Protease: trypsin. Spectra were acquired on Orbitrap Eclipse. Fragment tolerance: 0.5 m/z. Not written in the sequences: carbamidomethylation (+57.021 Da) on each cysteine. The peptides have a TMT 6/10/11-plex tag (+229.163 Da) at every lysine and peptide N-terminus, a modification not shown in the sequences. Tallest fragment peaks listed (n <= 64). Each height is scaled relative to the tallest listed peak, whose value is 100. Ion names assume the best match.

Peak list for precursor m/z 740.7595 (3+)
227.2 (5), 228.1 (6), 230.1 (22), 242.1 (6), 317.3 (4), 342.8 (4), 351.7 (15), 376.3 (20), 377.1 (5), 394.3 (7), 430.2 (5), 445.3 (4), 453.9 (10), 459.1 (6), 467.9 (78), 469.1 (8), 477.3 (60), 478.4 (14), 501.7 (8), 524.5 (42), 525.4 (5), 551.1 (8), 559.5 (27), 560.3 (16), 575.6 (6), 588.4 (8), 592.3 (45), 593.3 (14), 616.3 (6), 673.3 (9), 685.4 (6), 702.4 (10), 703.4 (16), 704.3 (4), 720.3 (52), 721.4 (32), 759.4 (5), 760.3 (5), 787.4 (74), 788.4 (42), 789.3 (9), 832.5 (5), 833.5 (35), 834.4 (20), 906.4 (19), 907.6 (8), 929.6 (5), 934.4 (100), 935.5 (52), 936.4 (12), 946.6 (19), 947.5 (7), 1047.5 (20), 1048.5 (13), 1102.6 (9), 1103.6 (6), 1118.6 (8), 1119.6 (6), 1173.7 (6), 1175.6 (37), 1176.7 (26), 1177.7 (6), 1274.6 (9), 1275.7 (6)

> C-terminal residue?
Lysine, i.e. K.

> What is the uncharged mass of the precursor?
Neutral mass: 2219.257 Da; formula: (m/z − 1.00728) × 3.

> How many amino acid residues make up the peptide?
Residue count: 17.

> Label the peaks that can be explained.
934.4 = b7, 467.9 = b7^2+, 787.4 = b6, 477.3 = y2, 720.3 = y4, 935.5 = b7 13C, 592.3 = y3, 524.5 = b8^2+, 788.4 = b6 13C, 1175.6 = b10, 833.5 = y5, 721.4 = y4 13C, 559.5 = b3, 1176.7 = b10 13C, 834.4 = y5 13C, 1047.5 = b8, 376.3 = y1, 906.4 = a7, 946.6 = y6, 703.4 = y4-17, 478.4 = y2 13C, 593.3 = y3 13C, 1048.5 = b8 13C, 702.4 = y4-18, 1102.6 = y8, 673.3 = b5, 1274.6 = b11, 588.4 = b10^2+, 1118.6 = b9, 947.5 = y6 13C, 1173.7 = y9, 1103.6 = y8 13C, 1119.6 = b9 13C, 685.4 = b12-18^2+, 616.3 = b4, 1275.7 = b11 13C, 929.6 = y6-17, 377.1 = y1 13C, 430.2 = b2, 759.4 = a6, 317.3 = b1, 704.3 = y4-17 13C

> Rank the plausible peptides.
SLEGGNFIAGVLIQDTK
Confidence in the match: 99%